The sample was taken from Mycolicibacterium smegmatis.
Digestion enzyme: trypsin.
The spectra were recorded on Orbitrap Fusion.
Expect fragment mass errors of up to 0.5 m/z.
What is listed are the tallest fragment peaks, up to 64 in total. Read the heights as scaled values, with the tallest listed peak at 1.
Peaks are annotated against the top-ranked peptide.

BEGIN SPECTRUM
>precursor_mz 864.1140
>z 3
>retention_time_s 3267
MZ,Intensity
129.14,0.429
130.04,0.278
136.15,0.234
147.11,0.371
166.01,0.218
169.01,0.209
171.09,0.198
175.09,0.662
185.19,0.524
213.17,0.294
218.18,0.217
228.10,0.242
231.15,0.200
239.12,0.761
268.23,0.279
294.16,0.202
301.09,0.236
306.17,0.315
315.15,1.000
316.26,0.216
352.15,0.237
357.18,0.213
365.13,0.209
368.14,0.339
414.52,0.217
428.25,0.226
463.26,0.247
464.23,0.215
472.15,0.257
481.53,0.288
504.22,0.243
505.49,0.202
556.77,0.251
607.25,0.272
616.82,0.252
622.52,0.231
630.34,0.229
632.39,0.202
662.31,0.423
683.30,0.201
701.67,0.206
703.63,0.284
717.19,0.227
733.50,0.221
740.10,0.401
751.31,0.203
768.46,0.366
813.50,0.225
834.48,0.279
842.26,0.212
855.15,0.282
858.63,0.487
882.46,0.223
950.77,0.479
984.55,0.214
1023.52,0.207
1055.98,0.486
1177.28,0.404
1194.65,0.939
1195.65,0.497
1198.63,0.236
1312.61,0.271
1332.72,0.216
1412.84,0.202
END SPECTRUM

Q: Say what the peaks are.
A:
* 1194.65 = y11
* 239.12 = b2
* 175.09 = y1
* 1195.65 = y11 isotope
* 1055.98 = y19 2+
* 950.77 = y17 2+
* 740.10 = y13 2+
* 768.46 = y7
* 368.14 = b3
* 556.77 = b10 2+
* 463.26 = b4-H2O
* 352.15 = y3-NH3
* 630.34 = b11 2+
* 984.55 = b9
* 751.31 = y7-NH3
* 294.16 = y2-H2O

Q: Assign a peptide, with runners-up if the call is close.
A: HTELPIHGVQFHPESILTQGGHR
Match confidence: confident